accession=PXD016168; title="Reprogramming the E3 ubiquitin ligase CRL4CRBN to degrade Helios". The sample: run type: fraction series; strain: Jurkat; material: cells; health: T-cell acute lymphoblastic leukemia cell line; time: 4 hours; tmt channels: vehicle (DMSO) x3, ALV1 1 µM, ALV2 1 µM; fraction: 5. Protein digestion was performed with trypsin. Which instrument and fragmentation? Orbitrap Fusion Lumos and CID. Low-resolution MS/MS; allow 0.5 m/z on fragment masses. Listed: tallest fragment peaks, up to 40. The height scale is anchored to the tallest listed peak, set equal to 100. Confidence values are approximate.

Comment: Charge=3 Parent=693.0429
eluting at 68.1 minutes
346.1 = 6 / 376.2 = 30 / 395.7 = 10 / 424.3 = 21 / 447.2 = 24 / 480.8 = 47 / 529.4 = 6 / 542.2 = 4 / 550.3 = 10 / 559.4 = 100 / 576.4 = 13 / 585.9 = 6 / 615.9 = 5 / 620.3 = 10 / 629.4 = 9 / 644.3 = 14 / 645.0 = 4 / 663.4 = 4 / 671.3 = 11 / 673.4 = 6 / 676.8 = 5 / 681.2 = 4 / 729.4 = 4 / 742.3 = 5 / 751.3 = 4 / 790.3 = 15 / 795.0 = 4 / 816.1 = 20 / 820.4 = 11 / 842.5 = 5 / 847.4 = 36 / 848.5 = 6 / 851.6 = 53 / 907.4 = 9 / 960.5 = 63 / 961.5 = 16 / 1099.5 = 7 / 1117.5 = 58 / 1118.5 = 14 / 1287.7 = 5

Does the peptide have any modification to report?
Yep: a TMT 6/10/11-plex tag on K19.

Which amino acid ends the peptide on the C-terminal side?
Lysine (K)

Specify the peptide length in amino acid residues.
A total of 19 residues.

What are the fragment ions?
| m/z | ion |
|---|---|
| 376.2 | y1 |
| 395.7 | b9(2+) |
| 424.3 | b10(2+) |
| 447.2 | y2 |
| 480.8 | b11(2+) |
| 529.4 | b12(2+) |
| 559.4 | y8(2+) |
| 576.4 | y3 |
| 585.9 | b13(2+) |
| 615.9 | y9(2+) |
| 620.3 | b7 |
| 629.4 | b14(2+) |
| 644.3 | y10(2+) |
| 663.4 | a8 |
| 729.4 | y12(2+) |
| 742.3 | b16-H2O(2+) |
| 751.3 | b16(2+) |
| 790.3 | b9 |
| 816.1 | b17(2+) |
| 820.4 | y5 |
| 842.5 | b18-H2O(2+) |
| 847.4 | b10 |
| 848.5 | b10 isotope |
| 851.6 | b18(2+) |
| 907.4 | y6 |
| 960.5 | b11 |
| 961.5 | b11 isotope |
| 1099.5 | y8-H2O |
| 1117.5 | y8 |
| 1118.5 | y8 isotope |
| 1287.7 | y10 |

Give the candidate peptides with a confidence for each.
HVSPAGAAVGIPLSEDEAK[TMT6plex]
Reliability: 0.99

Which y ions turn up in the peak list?
y1, y2, y3, y5, y6, y8, y9, y10 and y12.

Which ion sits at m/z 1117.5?
The ion observed at m/z 1117.5 is y8. It represents the last 8 residues (PLSEDEAK), charge 1+.

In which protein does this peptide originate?
Bifunctional purine biosynthesis protein ATIC (ATIC, P31939), residues 267 to 285.

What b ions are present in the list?
b7, b9, b10, b11, b12, b13, b14, b16, b17 and b18.